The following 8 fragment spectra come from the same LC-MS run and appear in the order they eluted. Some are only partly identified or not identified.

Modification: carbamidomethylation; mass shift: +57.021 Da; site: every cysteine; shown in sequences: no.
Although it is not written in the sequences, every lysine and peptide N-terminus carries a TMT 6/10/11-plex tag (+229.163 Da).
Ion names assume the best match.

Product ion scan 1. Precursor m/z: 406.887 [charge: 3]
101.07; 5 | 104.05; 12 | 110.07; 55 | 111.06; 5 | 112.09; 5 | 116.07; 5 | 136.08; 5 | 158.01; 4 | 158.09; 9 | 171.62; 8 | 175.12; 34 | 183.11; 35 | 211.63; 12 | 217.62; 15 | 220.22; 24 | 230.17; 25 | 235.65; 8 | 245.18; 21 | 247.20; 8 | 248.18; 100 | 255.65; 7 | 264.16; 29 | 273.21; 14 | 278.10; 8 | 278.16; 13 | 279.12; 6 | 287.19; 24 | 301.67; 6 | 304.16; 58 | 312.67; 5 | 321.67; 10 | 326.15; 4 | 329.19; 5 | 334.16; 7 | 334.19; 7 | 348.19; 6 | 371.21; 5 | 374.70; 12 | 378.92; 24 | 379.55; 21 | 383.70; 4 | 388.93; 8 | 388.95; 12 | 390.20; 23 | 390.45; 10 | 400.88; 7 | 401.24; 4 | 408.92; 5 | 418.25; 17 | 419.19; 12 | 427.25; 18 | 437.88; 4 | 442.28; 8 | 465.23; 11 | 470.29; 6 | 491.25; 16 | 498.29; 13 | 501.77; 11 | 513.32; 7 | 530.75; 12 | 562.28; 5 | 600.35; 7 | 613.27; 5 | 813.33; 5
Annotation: none
Call: none found

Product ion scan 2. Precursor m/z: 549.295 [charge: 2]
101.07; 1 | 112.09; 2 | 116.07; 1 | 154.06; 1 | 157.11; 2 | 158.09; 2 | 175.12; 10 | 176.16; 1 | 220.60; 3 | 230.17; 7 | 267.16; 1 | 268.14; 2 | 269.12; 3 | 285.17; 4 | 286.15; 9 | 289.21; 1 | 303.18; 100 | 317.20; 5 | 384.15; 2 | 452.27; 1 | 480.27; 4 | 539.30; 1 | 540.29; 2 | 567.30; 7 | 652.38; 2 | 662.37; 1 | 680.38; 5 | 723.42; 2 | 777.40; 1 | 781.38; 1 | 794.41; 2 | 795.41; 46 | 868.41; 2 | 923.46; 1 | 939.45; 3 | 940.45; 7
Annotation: 175.12 (y1 +R), 303.18 (y2 +Q), 781.38 (y6), 317.20 (b1 +S), 480.27 (b2 +Y), 567.30 (b3 +S), 680.38 (b4 +L), 795.41 (b5 +D), 157.11 (y1-H2O), 158.09 (y1-NH3), 285.17 (y2-H2O), 286.15 (y2-NH3), 662.37 (b4-H2O), 777.40 (b5-H2O), 289.21 (a1), 452.27 (a2), 539.30 (a3), 652.38 (a4), 540.29 (prec-H2O 2+), 101.07 (imm Q), 112.09 (imm R-NH3), 230.17 (tag ion)
Call: SYSLDQR, probability 95%
Mods: only the fixed ones

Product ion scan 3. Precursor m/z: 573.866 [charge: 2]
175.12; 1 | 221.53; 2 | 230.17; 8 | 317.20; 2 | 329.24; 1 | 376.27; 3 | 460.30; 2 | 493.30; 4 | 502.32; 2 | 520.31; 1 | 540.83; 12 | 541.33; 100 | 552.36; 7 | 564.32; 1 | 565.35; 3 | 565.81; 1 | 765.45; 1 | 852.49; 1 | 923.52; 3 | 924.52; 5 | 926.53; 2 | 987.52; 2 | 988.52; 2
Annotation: none
Call: unidentified

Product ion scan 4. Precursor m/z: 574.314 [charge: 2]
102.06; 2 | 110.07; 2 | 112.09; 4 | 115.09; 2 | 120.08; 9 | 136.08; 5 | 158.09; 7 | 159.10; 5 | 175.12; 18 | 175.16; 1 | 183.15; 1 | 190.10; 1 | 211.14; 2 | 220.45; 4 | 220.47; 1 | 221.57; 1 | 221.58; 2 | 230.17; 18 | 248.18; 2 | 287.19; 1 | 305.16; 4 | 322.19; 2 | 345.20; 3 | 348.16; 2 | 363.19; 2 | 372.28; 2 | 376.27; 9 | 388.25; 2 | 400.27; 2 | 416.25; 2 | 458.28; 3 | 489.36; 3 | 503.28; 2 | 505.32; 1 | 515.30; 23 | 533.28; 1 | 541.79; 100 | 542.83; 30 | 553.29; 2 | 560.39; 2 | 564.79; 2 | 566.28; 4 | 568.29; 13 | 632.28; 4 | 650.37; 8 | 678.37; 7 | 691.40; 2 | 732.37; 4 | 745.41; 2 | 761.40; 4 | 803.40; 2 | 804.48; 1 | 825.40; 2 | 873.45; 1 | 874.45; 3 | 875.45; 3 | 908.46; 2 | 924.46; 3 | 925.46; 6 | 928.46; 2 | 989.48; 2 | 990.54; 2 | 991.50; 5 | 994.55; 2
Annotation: 175.12 (y1 +R), 416.25 (b1 +W), 732.37 (b4 +QGM), 803.40 (b5 +A), 158.09 (y1-NH3), 388.25 (a1), 112.09 (imm R-NH3), 230.17 (tag ion)
Call: WQGMALGR, probability 50% / something unlisted, probability 50%
Probably co-isolated: GLDYM(ox)FR/2 at m/z 573.79, with 322.19 (y2), 400.27 (b2), 515.30 (b3), 632.28 (y4), 678.37 (b4), 825.40 (b5)

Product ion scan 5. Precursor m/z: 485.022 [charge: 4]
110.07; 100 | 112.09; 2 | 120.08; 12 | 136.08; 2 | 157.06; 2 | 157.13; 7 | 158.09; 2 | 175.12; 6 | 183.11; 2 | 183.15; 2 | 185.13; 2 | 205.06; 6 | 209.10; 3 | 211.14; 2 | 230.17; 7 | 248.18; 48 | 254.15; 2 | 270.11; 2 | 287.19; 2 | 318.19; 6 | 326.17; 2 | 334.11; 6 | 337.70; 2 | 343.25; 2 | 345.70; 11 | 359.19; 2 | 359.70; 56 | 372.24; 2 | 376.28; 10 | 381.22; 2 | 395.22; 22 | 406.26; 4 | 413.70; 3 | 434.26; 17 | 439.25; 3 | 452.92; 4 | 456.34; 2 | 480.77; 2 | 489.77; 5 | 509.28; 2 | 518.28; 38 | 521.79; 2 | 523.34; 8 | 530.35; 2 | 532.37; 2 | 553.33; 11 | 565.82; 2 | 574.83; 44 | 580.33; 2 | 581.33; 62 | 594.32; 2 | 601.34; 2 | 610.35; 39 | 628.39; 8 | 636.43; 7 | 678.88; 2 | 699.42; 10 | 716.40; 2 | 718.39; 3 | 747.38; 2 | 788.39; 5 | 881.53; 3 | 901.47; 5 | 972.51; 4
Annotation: none
Call: none found

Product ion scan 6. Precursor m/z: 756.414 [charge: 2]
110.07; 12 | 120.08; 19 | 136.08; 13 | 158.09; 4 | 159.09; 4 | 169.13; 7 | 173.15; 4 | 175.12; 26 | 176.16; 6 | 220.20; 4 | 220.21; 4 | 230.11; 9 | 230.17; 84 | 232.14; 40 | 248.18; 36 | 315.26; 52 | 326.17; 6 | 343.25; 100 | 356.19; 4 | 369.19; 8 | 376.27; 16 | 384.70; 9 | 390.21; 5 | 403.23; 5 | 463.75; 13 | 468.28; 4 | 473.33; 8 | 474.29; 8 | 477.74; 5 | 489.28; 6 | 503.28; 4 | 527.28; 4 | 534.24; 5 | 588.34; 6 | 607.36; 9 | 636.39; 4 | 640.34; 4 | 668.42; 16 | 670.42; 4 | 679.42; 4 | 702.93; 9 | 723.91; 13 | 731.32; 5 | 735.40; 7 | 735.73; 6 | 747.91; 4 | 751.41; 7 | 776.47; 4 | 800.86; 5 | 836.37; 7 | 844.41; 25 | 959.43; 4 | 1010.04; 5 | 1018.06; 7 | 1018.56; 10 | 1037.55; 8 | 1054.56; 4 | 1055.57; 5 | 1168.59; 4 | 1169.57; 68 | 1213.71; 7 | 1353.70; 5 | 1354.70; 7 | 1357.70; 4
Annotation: 175.12 (y1 +R), 731.32 (y7), 844.41 (y8 +I), 959.43 (y9 +D), 1169.57 (y11 +PL), 343.25 (b1 +I), 668.42 (b4 +PLD), 158.09 (y1-NH3), 369.19 (y3-NH3), 315.26 (a1), 747.91 (prec-NH3 2+), 326.17 (PLD internal), 230.17 (tag ion)
Call: IPLDIGAGCPNR, probability 85% / something unlisted, probability 15%
Mods: only the fixed ones

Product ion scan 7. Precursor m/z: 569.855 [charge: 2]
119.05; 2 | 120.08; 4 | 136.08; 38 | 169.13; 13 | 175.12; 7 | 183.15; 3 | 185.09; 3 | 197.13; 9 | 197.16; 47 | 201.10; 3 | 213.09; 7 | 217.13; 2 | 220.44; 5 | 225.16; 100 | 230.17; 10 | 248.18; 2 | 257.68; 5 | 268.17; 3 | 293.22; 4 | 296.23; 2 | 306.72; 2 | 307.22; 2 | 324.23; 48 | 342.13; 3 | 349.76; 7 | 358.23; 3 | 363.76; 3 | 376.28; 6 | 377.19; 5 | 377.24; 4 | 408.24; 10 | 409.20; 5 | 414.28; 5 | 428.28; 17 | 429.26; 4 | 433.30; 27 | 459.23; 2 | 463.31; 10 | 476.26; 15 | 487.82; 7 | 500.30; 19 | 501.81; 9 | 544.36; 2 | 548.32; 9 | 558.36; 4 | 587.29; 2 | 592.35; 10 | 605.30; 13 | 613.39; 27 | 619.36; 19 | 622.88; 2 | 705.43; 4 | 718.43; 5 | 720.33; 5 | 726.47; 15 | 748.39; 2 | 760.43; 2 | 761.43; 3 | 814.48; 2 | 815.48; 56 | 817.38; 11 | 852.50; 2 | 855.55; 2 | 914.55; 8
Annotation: none
Call: no confident match
A peptide near this m/z would explain some peaks: QAAILYPDEPFGR/3 at m/z 569.31, with 175.12 (y1), 429.26 (b2), 476.26 (y4), 500.30 (b3), 605.30 (y5), 613.39 (b4), 720.33 (y6), 726.47 (b5), 817.38 (y7)

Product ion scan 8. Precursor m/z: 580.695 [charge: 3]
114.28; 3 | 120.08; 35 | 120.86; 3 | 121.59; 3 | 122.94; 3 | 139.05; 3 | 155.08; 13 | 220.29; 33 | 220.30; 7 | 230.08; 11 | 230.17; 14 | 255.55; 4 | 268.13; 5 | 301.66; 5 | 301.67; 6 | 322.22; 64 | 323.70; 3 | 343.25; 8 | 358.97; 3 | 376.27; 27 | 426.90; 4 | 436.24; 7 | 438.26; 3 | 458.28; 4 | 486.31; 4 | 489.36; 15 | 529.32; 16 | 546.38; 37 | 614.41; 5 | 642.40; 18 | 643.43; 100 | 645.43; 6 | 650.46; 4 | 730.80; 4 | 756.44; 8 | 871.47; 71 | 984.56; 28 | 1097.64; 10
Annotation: 376.27 (y1 +K), 489.36 (y2 +L), 546.38 (y3 +G), 643.43 (y4 +P), 322.22 (y4 2+), 343.25 (b1 +L), 458.28 (b2 +D), 529.32 (b3 +A), 642.40 (b4 +I), 756.44 (b5 +N), 871.47 (b6 +D), 984.56 (b7 +L), 1097.64 (b8 +I), 614.41 (a4), 155.08 (PG internal), 230.08 (ND internal), 230.17 (tag ion)
Call: LDAINDLIPGLK, probability 99%
Mods: only the fixed ones

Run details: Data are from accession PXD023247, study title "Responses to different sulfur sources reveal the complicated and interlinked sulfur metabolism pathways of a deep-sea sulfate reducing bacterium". Sample organism: Oceanidesulfovibrio marinus. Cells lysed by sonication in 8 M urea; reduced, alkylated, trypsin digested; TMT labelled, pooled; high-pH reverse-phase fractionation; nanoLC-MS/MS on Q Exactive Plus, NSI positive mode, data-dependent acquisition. Conditions of this sample: run type: fraction series; strain: CS1; material: cells. Digestion was done with trypsin. The instrument in this experiment was Q Exactive Plus; ions were fragmented by HCD.